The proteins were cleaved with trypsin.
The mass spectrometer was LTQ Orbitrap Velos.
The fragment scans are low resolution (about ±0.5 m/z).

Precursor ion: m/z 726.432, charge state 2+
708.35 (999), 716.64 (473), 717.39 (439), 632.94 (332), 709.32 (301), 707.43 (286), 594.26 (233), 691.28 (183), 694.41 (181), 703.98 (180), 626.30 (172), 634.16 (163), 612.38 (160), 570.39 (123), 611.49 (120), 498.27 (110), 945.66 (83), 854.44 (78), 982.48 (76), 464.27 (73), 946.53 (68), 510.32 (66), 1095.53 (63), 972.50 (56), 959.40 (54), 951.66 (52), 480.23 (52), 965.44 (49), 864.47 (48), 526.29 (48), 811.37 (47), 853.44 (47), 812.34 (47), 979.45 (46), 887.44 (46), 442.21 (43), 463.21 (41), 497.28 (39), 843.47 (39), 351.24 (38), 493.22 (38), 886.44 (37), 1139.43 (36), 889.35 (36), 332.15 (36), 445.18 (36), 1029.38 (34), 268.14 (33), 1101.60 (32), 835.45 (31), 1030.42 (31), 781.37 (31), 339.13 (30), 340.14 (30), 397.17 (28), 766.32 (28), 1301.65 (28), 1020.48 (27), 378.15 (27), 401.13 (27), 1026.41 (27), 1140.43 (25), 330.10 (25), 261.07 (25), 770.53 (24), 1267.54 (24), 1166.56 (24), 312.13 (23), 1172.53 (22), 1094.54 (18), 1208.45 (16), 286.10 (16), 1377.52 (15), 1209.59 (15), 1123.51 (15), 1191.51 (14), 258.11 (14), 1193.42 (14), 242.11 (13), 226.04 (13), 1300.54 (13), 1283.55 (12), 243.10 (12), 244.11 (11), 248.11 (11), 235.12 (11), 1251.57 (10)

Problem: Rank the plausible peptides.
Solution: LATALQK[+4.0251]LEEAEK[+4.0251]
Estimated confidence: 0.99

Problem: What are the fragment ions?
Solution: y3 = 351.24 | y4 = 480.23 | y7 = 854.44 | y8 = 982.48 | y9 = 1095.53 | y10 = 1166.56 | y11 = 1267.54 | b8 = 843.47 | b9 = 972.50 | b10 = 1101.60 | b11 = 1172.53 | b12 = 1301.65 | y4-NH3 = 463.21 | y8-NH3 = 965.44 | b3-H2O = 268.14 | b4-H2O = 339.13 | a5 = 442.21 | a6 = 570.39

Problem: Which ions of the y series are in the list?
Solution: y3, y4, y7, y8, y9, y10 and y11.

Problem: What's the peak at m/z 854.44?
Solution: m/z 854.44 corresponds to y7, i.e. the last 7 residues (KLEEAEK), charge 1+.

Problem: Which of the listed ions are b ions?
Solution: b8, b9, b10, b11 and b12.